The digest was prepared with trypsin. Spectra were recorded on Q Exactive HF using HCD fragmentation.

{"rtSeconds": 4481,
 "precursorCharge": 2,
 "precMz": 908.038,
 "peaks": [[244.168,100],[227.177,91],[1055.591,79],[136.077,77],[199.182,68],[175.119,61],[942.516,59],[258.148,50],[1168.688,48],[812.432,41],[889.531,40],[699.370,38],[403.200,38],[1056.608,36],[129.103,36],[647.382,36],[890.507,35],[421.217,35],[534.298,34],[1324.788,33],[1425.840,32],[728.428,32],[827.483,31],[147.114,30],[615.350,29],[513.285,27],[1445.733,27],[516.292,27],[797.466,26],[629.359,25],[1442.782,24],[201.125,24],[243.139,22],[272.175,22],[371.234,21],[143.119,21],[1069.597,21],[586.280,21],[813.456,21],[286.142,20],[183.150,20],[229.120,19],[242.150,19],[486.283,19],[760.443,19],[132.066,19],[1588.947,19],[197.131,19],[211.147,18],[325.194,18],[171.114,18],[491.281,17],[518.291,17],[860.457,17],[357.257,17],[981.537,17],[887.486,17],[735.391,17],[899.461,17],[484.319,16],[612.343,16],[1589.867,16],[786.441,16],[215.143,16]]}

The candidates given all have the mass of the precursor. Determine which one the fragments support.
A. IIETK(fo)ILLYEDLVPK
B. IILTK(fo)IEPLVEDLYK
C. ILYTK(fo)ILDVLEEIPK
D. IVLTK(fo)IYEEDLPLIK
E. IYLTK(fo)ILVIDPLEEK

Answer C: ILYTK(fo)ILDVLEEIPK. The counts of b and y ions that match are 4 for A, 2 for B, 14 for C, 3 for D and 9 for E.

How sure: 0.90
Fragment ions:
| m/z | ion |
|---|---|
| 129.103 | y1-H2O |
| 136.077 | Imm-Y |
| 147.114 | y1 |
| 183.150 | internal IP-CO |
| 199.182 | a2 |
| 201.125 | internal LD-CO |
| 211.147 | internal IP |
| 227.177 | b2 |
| 229.120 | internal LD |
| 244.168 | y2 |
| 258.148 | internal TK(fo) |
| 357.257 | y3 |
| 484.319 | internal TK(fo)IL |
| 486.283 | y4 |
| 491.281 | b4 |
| 534.298 | internal LYTK(fo) |
| 615.350 | y5 |
| 629.359 | b5-H2O |
| 647.382 | b5 |
| 728.428 | y6 |
| 786.441 | b13++ |
| 827.483 | y7 |
| 942.516 | y8 |
| 1055.591 | y9 |
| 1168.688 | y10 |
| 1324.788 | y11 |
| 1425.840 | y12 |